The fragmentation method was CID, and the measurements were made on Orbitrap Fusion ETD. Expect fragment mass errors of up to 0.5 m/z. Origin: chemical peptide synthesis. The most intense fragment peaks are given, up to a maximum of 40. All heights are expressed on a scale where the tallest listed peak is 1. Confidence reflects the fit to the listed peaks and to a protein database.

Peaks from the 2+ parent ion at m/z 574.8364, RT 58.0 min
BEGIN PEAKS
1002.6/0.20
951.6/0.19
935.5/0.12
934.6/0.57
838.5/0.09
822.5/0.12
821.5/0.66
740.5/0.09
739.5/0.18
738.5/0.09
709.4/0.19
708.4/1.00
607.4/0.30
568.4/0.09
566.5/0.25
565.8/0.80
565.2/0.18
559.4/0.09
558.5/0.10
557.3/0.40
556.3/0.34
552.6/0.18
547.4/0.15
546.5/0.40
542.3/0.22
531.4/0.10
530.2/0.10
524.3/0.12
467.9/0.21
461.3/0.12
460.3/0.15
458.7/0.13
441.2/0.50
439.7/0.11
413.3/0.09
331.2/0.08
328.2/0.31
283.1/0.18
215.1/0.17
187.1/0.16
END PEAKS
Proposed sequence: DVLLTFEALK
Chance of being right: 99%
Next best: none found
Formula: C54H89N11O16
Theoretical neutral mass: 1147.6489 Da
Explained intensity: 63%
Bonds covered: 7 of 9
Precursor neutral mass: 1147.658 Da
Residues the ladder does not order: D1-V2, A8-L9
Fragment ions: y6 = 708.4; prec-18^2+ = 565.8; y7 = 821.5; y8 = 934.6; b4 = 441.2; b3 = 328.2; y5 = 607.4; b5 = 542.3; y8^2+ = 467.9; b9 = 1002.6; y6 iso1 = 709.4; b2 = 215.1; a2 = 187.1; y4 = 460.3; y7 iso1 = 822.5; b5-18 = 524.3; y8 iso1 = 935.5; a4 = 413.3; y3 = 331.2